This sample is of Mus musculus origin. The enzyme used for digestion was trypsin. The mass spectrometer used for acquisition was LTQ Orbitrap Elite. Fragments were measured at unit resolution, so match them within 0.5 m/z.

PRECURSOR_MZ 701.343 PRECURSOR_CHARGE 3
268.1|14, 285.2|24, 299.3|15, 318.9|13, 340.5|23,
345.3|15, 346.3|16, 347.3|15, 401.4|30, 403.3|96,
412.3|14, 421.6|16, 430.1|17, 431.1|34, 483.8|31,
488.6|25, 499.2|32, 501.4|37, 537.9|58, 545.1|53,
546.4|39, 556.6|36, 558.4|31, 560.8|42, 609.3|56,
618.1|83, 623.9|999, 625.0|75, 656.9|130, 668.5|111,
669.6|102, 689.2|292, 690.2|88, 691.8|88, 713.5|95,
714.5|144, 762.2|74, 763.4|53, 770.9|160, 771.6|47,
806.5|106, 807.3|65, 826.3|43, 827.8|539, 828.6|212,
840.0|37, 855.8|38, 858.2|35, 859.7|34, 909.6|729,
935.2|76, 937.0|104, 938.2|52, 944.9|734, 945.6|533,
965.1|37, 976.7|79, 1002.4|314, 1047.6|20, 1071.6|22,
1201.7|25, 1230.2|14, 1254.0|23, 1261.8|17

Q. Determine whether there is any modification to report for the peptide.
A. Yes, namely a heavy SILAC label on K12 and a heavy SILAC label on K17.

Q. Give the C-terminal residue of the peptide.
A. Lysine (K)

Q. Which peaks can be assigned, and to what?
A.
y(5)	713.5
y(11)(2+)	714.5
y(12)(2+)	770.9
y(13)(2+)	827.8
y(14)(2+)	909.6
y(15)(2+)	944.9
y(16)(2+)	1002.4
y(16)(3+)	668.5
b(3)	285.2
y(9)-H2O(3+)	403.3

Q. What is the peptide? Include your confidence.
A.
  VNAYNLSDNVYK(+8)QDWEK(+8)	firm, 99%

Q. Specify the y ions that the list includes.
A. y5, y11, y12, y13, y14, y15 and y16.

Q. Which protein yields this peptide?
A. Nebulin (Neb, A0A571BF58), residues 546 to 562.